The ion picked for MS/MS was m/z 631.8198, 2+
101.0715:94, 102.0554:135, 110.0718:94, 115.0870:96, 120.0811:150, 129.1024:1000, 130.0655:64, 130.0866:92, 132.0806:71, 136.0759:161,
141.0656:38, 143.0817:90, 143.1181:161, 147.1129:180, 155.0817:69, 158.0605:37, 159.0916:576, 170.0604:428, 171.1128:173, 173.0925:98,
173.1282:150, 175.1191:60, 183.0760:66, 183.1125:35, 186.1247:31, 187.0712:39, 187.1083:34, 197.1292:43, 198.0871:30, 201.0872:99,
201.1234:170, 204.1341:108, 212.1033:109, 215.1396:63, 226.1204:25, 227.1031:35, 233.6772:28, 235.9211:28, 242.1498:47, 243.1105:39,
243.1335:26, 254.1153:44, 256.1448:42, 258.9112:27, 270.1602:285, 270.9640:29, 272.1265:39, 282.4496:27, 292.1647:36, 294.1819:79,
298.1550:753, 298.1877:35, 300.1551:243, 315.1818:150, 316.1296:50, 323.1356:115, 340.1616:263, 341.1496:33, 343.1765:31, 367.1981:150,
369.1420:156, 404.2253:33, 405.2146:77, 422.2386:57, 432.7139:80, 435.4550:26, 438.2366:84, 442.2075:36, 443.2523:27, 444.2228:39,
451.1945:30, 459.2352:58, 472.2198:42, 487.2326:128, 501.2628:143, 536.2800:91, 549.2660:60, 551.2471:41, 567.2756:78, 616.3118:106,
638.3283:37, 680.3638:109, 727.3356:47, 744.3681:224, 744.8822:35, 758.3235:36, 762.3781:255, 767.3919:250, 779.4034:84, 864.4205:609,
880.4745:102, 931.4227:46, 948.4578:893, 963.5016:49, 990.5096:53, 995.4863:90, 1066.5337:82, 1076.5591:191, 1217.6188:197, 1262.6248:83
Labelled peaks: 147.1129 [y_1 +K] | 294.1819 [y_2 +F] | 422.2386 [y_3 +Q] | 536.2800 [y_4 +N] | 762.3781 [y_6 +EP] | 948.4578 [y_7 +W] | 1076.5591 [y_8 +K] | 315.1818 [b_2 +WK] | 501.2628 [b_3 +W] | 129.1024 [y_1-H2O] | 130.0866 [y_1-NH3] | 405.2146 [y_3-NH3] | 616.3118 [y_5-NH3] | 744.3681 [y_6-H2O] | 298.1550 [b_2-NH3] | 1262.6248 [precursor] | 340.1616 [int. PNQ] | 444.2228 [int. KWE] | 487.2326 [int. PNQF] | 101.0715 [Q immonium] | 102.0554 [E immonium] | 120.0811 [F immonium] | 159.0916 [W immonium]
Candidate sequences: {"WKWEPNQFK": 0.99}
PTMs: none
Chemical formula: C62H83N15O14
Calculated mass: 1261.6244 Da
Bond coverage: 7 of 8
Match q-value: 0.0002
Protein match: NADH-cytochrome b5 reductase 2 (MCR1, Q59M70)
Protein positions: 152-160
Taxon: Candida albicans
Measured neutral mass: 1261.625 Da
Order not shown by the fragments: E4-P5

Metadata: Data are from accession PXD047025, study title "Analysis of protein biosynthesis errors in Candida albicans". Organism: Candida albicans. Sample conditions: strain: T0; genotype: wild type; material: cells; medium: YPD; time: exponential phase (OD 1.0-1.5). Digest: trypsin. Spectra were acquired on Q Exactive.